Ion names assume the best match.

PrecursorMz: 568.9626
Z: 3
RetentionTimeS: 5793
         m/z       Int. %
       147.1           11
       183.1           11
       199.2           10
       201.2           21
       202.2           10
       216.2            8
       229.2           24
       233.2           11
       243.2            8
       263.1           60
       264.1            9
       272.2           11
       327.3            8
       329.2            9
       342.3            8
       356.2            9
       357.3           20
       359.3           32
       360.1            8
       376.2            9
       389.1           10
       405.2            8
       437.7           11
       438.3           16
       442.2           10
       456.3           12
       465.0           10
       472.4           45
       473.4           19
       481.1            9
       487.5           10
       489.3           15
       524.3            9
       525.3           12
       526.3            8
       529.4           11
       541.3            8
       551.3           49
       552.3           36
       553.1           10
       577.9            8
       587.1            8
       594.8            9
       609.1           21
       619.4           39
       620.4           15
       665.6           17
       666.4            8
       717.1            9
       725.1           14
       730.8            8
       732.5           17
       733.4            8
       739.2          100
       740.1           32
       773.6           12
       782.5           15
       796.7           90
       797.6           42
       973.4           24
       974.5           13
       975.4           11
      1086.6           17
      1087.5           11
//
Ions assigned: none made
ID: no peptide assigned
Neutral mass: 1703.866 Da

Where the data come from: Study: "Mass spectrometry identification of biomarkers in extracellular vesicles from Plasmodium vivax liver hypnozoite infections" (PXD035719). Sample details: material: plasma extracellular vesicles. Cleavage enzyme: trypsin. Run on Orbitrap Fusion Lumos, fragmented with HCD. Expect fragment mass errors of up to 0.5 m/z.